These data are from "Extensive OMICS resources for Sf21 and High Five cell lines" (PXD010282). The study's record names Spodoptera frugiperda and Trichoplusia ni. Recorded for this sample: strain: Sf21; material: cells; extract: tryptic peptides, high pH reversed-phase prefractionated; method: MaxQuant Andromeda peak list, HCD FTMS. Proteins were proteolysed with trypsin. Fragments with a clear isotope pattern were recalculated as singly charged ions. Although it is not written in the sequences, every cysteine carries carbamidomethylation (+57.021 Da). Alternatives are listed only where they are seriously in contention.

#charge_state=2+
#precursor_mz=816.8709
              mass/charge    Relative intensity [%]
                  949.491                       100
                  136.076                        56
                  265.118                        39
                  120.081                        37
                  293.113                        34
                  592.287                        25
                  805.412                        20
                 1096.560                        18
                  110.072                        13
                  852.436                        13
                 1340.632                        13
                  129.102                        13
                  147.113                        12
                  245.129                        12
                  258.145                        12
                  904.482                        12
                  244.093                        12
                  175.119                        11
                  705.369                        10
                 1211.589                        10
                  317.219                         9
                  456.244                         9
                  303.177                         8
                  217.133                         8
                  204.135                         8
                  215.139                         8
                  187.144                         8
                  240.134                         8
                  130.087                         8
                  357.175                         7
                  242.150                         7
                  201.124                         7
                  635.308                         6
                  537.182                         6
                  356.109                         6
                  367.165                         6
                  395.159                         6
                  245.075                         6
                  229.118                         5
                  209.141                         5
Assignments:
| m/z | ion |
|---|---|
| 949.491 | y8 |
| 136.076 | imm. Y |
| 265.118 | a2 |
| 120.081 | imm. F |
| 293.113 | b2 |
| 592.287 | y5 |
| 1096.560 | y9 |
| 852.436 | y7 |
| 1340.632 | y11 |
| 245.129 | internal-FP |
| 175.119 | y1 |
| 705.369 | y6 |
| 1211.589 | y10 |
| 217.133 | internal-FP-CO |
| 201.124 | internal-IS |
| 537.182 | b4 |
| 245.075 | internal-ED |
Plausible peptides:
  YEEDFPFISLCGR (0.99)
Theoretical neutral mass: 1631.7290 Da | Explained intensity: 66% | Backbone bonds with an ion: 8 of 12 | Taxon: Spodoptera frugiperda | Residues whose order the peaks leave open: Y1-E2, S9-G12